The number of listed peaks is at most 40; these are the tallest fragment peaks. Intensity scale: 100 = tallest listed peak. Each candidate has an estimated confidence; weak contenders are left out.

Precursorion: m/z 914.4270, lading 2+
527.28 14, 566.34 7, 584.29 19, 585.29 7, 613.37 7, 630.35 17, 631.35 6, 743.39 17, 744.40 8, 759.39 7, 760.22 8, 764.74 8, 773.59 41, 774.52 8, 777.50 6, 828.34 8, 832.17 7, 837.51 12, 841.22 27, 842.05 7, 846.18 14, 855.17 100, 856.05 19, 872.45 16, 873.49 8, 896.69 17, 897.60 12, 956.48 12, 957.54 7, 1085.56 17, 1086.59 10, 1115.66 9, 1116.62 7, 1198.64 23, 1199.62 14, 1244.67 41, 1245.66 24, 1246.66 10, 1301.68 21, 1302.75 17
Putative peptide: C[Carbamidomethyl]VEQIIEKDEGPFYT
Chance of being right: 99%
Precursor mass error: -0.1 ppm; Intensity explained: 75%; Backbone bonds with an ion: 9 of 14; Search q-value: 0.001; Protein: Methylcytosine dioxygenase TET2 (TET2, Q6N021); Residues: 1135-1149; Organism: Homo sapiens
Ions assigned:
527.28 14 "y4", 566.34 7 "y5-H2O", 584.29 19 "y5", 585.29 7 "y5 M+1", 613.37 7 "b5-NH3", 630.35 17 "b5", 631.35 6 "b5 M+1", 743.39 17 "b6", 744.40 8 "b6 M+1", 759.39 7 "unknown", 760.22 8 "unknown", 764.74 8 "unknown", 773.59 41 "b13(2+)", 774.52 8 "unknown", 777.50 6 "unknown", 828.34 8 "y7", 832.17 7 "unknown", 837.51 12 "unknown", 841.22 27 "unknown", 842.05 7 "unknown", 846.18 14 "unknown", 855.17 100 "b14(2+)", 856.05 19 "unknown", 872.45 16 "b7", 873.49 8 "b7 M+1", 896.69 17 "unknown", 897.60 12 "unknown", 956.48 12 "y8", 957.54 7 "y8 M+1", 1085.56 17 "y9", 1086.59 10 "y9 M+1", 1115.66 9 "b9", 1116.62 7 "b9 M+1", 1198.64 23 "y10", 1199.62 14 "y10 M+1", 1244.67 41 "b10", 1245.66 24 "b10 M+1", 1246.66 10 "unknown", 1301.68 21 "b11", 1302.75 17 "b11 M+1"

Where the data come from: The origin of the sample is Homo sapiens. The peptides come from proteins digested with trypsin. Fragmentation by CID; spectra measured on LTQ Orbitrap Elite. Fragment tolerance: 0.5 m/z.